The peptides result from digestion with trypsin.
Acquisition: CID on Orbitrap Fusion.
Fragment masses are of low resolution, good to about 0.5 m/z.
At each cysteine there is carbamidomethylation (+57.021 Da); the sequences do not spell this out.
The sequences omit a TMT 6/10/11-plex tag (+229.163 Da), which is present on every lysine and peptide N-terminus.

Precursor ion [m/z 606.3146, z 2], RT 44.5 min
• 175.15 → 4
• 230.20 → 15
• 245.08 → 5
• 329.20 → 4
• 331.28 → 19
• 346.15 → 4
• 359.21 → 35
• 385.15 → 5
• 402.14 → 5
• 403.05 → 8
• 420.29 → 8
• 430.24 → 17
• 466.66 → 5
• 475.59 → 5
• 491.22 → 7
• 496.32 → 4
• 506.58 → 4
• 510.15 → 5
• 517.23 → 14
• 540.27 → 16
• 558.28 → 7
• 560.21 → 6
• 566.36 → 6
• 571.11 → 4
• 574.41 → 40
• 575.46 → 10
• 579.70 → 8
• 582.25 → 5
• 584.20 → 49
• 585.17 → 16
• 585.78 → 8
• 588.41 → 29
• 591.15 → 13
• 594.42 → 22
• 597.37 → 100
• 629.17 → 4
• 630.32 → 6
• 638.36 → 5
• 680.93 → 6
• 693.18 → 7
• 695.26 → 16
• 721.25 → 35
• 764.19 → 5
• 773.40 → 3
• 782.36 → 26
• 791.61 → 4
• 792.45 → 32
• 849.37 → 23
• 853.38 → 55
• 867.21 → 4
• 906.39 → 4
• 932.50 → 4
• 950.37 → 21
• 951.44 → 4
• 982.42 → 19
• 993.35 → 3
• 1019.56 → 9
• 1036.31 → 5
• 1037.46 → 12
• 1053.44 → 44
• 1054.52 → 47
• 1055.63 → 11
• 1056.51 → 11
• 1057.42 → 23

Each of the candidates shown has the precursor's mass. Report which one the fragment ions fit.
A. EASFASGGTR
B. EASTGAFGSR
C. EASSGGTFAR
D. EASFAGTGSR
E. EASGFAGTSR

EASGFAGTSR, labeled E. Matched b and y ions stand at 8 for A, 11 for B, 8 for C, 11 for D and 16 for E.

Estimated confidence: confident, 99%
Peak assignments:
175.15  y1
245.08  y2-17
331.28  a1
346.15  y3-17
359.21  b1
420.29  y4
430.24  b2
491.22  y5
517.23  b3
574.41  b4
575.46  b4+i
597.37  prec-18^2
638.36  y6
695.26  y7
721.25  b5
782.36  y8
792.45  b6
849.37  b7
853.38  y9
932.50  b8-18
950.37  b8
951.44  b8+i
1037.46  b9